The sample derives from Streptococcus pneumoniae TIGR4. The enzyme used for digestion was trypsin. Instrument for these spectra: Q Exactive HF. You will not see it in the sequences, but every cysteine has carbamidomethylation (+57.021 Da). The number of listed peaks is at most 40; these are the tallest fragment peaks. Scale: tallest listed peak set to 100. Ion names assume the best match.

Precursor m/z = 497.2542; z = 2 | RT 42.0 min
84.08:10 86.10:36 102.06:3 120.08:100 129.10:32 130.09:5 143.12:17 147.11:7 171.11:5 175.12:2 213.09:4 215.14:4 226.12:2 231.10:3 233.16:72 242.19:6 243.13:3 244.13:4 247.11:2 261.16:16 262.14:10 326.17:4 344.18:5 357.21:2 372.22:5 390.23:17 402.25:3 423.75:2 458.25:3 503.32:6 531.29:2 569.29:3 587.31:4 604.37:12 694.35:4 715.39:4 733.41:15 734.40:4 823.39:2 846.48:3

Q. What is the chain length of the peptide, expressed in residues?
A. Peptide length = 8 residues.

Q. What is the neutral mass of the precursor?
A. Multiplying (m/z − 1.00728) by 2 gives a neutral mass of 992.494 Da.

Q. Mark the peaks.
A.
175.12	y(1) +R
402.25	y(3) +VQ
531.29	y(4) +E
694.35	y(5) +Y
823.39	y(6) +E
171.11	b(2) +GL
143.12	a(2)
86.10	imm(L/I)
102.06	imm(E)

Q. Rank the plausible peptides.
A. GLEYEVQR (0.99)
Probably co-isolated: FLETIKDK (2+, m/z 497.28): y(1) 147.11, b(2) 261.16, y(2) 262.14, y(3) 390.23, y(4) 503.32, y(5) 604.37, y(6) 733.41